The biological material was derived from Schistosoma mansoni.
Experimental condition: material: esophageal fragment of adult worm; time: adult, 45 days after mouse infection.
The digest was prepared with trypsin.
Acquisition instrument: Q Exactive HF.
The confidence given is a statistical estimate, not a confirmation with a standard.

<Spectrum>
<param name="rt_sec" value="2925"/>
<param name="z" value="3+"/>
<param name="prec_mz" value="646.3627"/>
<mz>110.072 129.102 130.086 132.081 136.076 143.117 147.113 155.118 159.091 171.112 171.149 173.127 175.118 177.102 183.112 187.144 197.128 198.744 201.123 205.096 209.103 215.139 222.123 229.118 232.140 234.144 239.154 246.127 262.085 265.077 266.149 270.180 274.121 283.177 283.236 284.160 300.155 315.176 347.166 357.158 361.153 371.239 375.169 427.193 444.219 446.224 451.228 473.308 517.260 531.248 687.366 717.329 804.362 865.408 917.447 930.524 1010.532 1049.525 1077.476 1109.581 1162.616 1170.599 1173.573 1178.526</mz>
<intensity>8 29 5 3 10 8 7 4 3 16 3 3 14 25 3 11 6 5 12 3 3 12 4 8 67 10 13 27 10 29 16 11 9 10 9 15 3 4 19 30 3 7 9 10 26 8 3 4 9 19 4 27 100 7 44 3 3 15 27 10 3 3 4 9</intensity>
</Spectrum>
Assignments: 147.113 = y1 +K; 234.144 = y2 +S; 446.224 = y4 +PD; 517.260 = y5 +A; 687.366 = y7 +AV; 1173.573 = y11; 171.112 = b2 +VA; 270.180 = b3 +V; 129.102 = y1-18; 130.086 = y1-17; 300.155 = y6-17(2+); 1109.581 = y11-64; 143.117 = a2
Potential peptides:
1. VAVVLPGKPM[+15.9949]EIAVAPDSK [good, 90%]
Formula: C87H149N21O26S
Precursor error: -2.1 ppm
Share of listed intensity explained: 15%
Cleavages seen: 8 of 18
Order taken from the database: V1-A2, V4-K8, P9-I12, A13-V14, P16-D17